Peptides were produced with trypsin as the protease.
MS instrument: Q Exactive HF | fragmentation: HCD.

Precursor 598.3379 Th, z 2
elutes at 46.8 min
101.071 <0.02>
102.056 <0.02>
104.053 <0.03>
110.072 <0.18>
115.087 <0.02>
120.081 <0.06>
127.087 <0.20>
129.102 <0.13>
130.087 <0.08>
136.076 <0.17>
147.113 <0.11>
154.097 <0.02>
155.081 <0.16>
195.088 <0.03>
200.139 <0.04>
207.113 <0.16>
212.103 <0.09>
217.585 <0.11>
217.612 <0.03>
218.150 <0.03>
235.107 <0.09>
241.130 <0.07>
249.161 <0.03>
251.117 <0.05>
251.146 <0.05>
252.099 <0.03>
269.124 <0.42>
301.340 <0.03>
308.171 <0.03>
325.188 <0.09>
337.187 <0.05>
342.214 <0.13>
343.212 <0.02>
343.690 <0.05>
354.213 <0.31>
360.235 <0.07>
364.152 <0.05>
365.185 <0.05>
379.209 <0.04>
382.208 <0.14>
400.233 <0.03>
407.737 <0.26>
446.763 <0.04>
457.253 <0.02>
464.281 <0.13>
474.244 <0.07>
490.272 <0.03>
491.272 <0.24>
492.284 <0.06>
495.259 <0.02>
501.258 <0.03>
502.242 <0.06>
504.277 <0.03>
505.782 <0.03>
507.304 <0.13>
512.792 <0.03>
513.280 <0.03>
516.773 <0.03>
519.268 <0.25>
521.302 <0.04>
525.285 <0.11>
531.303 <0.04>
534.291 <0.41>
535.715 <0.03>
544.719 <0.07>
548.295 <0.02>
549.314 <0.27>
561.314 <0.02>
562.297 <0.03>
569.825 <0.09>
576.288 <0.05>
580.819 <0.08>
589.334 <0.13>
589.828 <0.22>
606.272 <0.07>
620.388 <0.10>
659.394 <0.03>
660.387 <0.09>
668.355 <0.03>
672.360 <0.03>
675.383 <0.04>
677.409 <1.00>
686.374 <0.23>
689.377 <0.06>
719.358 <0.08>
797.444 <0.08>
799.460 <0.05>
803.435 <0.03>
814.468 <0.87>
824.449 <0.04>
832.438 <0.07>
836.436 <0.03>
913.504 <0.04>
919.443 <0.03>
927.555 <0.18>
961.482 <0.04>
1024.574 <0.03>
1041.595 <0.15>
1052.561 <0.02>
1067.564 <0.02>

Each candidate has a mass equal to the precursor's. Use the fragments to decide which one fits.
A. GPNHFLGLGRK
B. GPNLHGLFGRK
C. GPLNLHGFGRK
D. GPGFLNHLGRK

B, namely GPNLHGLFGRK. Looking at matched b and y ions, we get 11 for A, 20 for B, 13 for C and 9 for D.

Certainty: 0.99
Interpreted peaks: 110.072: Imm-H, 120.081: Imm-F, 127.087: a2, 129.102: y1-H2O, 130.087: y1-NH3, 147.113: y1, 155.081: b2, 195.088: internal HG, 212.103: internal PN, 241.130: a3, 252.099: b3-NH3, 269.124: b3, 308.171: internal LHG, 325.188: internal PNL, 343.212: y3-NH3, 354.213: a4, 360.235: y3, 365.185: b4-NH3, 382.208: b4, 407.737: y7++, 464.281: y8++, 490.272: y4-NH3, 491.272: a5, 501.258: b5-H2O, 502.242: b5-NH3, 507.304: y4, 512.792: y9-NH3++, 516.773: b10-NH3++, 519.268: b5, 521.302: y9++, 525.285: b10++, 548.295: a6, 561.314: y10-NH3++, 569.825: y10++, 576.288: b6, 589.334: precursor-H2O++, 589.828: precursor-NH3++, 620.388: y5, 660.387: y6-NH3, 677.409: y6, 689.377: b7, 797.444: y7-NH3, 814.468: y7, 836.436: b8, 927.555: y8, 1024.574: y9-NH3, 1041.595: y9